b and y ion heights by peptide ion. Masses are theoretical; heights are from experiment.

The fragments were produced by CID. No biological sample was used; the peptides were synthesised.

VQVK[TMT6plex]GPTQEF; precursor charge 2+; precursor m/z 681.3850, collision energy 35
'228.134','9' = b2
'295.129','2' = y2
'327.203','9' = b3
'419.771','2' = b6(2+)
'423.187','7' = y3
'470.295','4' = b7(2+)
'518.287','4' = y7(2+)
'524.235','8' = y4
'534.324','40' = b8(2+)
'567.821','31' = y8(2+)
'598.845','100' = b9(2+)
'621.288','22' = y5
'631.851','18' = y9(2+)
'684.461','5' = b4
'741.482','26' = b5
'838.535','2' = b6
'939.582','16' = b7
'1035.567','37' = y7
'1067.641','11' = b8
'1134.636','20' = y8

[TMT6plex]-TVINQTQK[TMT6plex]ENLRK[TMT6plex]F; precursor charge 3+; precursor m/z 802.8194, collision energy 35
'331.218','26' = b1
'340.226','2' = y3(2+)
'396.768','2' = y4(2+)
'430.286','31' = b2
'453.790','26' = y5(2+)
'518.311','7' = y6(2+)
'523.344','26' = y2
'543.370','30' = b3
'657.413','20' = b4
'679.445','15' = y3
'686.422','20' = b8(2+)
'696.940','19' = y7(2+)
'750.943','100' = b9(2+)
'760.969','13' = y8(2+)
'785.472','43' = b5
'792.529','13' = y4
'807.964','11' = b10(2+)
'811.493','13' = y9(2+)
'864.506','13' = b11(2+)
'875.522','24' = y10(2+)
'886.520','7' = b6
'906.572','30' = y5
'932.544','89' = y11(2+)
'942.557','26' = b12(2+)
'989.086','100' = y12(2+)
'1014.578','9' = b7
'1035.615','19' = y6
'1038.620','98' = y13(2+)
'1371.836','4' = b8
'1392.873','4' = y7
'1500.879','13' = b9
'1614.922','2' = b10
'1621.979','2' = y9

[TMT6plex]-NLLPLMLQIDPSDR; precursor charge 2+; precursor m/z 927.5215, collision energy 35
'344.213','15' = b1
'457.297','33' = b2
'474.231','100' = y4
'570.381','50' = b3
'589.258','2' = y5
'667.434','1' = b4
'702.342','2' = y6
'780.518','8' = b5
'830.400','4' = y7
'911.559','12' = b6
'943.484','3' = y8
'1024.643','11' = b7
'1074.525','4' = y9
'1152.701','8' = b8
'1187.609','1' = y10
'1265.785','8' = b9
'1284.662','59' = y11
'1380.812','91' = b10
'1397.746','9' = y12
'1510.830','4' = y13
'1679.924','8' = b13

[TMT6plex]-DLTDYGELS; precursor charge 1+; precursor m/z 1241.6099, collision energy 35
'345.197','1' = b1
'458.281','6' = b2
'559.329','8' = b3
'674.356','84' = b4
'837.419','26' = b5
'894.441','21' = b6
'1023.483','100' = b7
'1136.567','82' = b8

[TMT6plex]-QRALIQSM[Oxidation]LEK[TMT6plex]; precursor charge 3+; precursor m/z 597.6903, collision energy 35
'376.276','67' = y1
'470.301','67' = b6(2+)
'505.318','100' = y2
'514.330','67' = b2
'587.334','67' = b8(2+)
'618.402','67' = y3
'708.398','33' = b10(2+)

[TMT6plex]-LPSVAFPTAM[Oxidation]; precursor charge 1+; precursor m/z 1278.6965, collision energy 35
'435.191','8' = y4
'527.339','5' = b3
'582.259','3' = y5
'626.407','16' = b4
'653.296','1' = y6
'697.445','39' = b5
'844.513','100' = b6
'936.450','27' = y9
'941.566','2' = b7
'1042.613','11' = b8
'1113.651','39' = b9

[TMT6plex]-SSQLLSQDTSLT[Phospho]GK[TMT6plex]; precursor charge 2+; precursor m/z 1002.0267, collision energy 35
'317.202','2' = b1
'376.276','10' = y1
'433.297','17' = y2
'515.755','3' = y7(2+)
'532.293','5' = b3
'614.311','2' = y3
'645.377','8' = b4
'758.461','14' = b5
'800.413','1' = y12(2+)
'814.427','100' = y5
'845.493','5' = b6
'915.475','9' = y6
'973.552','18' = b7
'1030.502','2' = y7
'1088.578','19' = b8
'1189.626','4' = b9
'1245.593','3' = y9
'1276.658','2' = b10
'1358.677','3' = y10
'1389.742','4' = b11
'1471.761','2' = y11
'1627.778','2' = b13

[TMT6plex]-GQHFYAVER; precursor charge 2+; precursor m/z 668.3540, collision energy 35
'287.192','18' = b1
'304.162','9' = y2
'350.192','27' = b4(2+)
'403.230','5' = y3
'415.250','30' = b2
'431.724','49' = b5(2+)
'461.233','1' = y7(2+)
'467.243','100' = b6(2+)
'474.267','16' = y4
'516.777','17' = b7(2+)
'525.262','4' = y8(2+)
'552.309','47' = b3
'581.298','36' = b8(2+)
'637.330','36' = y5
'699.378','31' = b4
'784.399','38' = y6
'862.441','28' = b5
'921.458','39' = y7
'933.478','29' = b6
'1032.546','30' = b7
'1049.516','13' = y8
'1161.589','64' = b8

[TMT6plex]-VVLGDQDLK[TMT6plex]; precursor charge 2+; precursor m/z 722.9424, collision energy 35
'329.239','25' = b1
'376.276','16' = y1
'428.307','28' = b2
'489.360','100' = y2
'541.391','24' = b3
'558.827','3' = y8(2+)
'598.413','6' = b4
'604.387','6' = y3
'713.440','60' = b5
'732.445','34' = y4
'841.498','4' = b6
'847.472','6' = y5
'904.494','34' = y6
'956.525','70' = b7
'1017.578','25' = y7
'1069.609','7' = b8
'1116.646','28' = y8

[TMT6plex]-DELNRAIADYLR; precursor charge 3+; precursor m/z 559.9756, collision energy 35
'175.119','9' = y1
'288.203','20' = y2
'345.197','14' = b1
'429.238','14' = b5(2+)
'451.266','65' = y3
'464.756','5' = b6(2+)
'474.240','18' = b2
'489.280','5' = y8(2+)
'521.298','8' = b7(2+)
'546.301','11' = y9(2+)
'566.293','6' = y4
'587.324','9' = b3
'602.844','24' = y10(2+)
'614.330','100' = b9(2+)
'637.330','19' = y5
'667.365','29' = y11(2+)
'695.862','29' = b10(2+)
'701.367','5' = b4
'750.414','11' = y6
'752.404','36' = b11(2+)
'821.452','15' = y7

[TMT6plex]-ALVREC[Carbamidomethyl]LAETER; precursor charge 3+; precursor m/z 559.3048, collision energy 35
'175.119','22' = y1
'203.108','1' = y3(2+)
'301.207','8' = b1
'304.162','4' = y2
'335.234','17' = b4(2+)
'399.755','12' = b5(2+)
'405.209','43' = y3
'414.291','17' = b2
'439.705','1' = y7(2+)
'479.771','15' = b6(2+)
'504.227','3' = y8(2+)
'513.360','25' = b3
'534.252','20' = y4
'536.313','21' = b7(2+)
'571.831','35' = b8(2+)
'582.277','3' = y9(2+)
'605.289','44' = y5
'631.812','3' = y10(2+)
'636.353','87' = b9(2+)
'669.461','3' = b4
'686.876','49' = b10(2+)
'688.354','14' = y11(2+)
'718.373','20' = y6
'751.398','100' = b11(2+)
'878.404','10' = y7
'1007.446','11' = y8
'1071.618','1' = b7
'1142.655','2' = b8

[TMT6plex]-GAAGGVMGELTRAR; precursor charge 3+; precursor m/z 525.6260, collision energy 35
'175.119','12' = y1
'201.632','1' = y3(2+)
'246.156','7' = y2
'252.156','1' = y4(2+)
'287.192','3' = b1
'308.698','31' = y5(2+)
'358.229','4' = b2
'373.219','4' = y6(2+)
'402.257','16' = y3
'429.266','9' = b3
'467.250','21' = y8(2+)
'486.287','42' = b4
'503.305','33' = y4
'543.309','61' = b5
'545.295','6' = y10(2+)
'573.806','15' = y11(2+)
'609.325','13' = y12(2+)
'616.389','21' = y5
'642.377','100' = b6
'644.843','19' = y13(2+)
'665.361','49' = b12(2+)
'700.880','42' = b13(2+)
'745.432','3' = y6
'773.418','18' = b7
'802.453','13' = y7
'830.439','9' = b8
'933.493','4' = y8
'959.482','21' = b9
'1072.566','1' = b10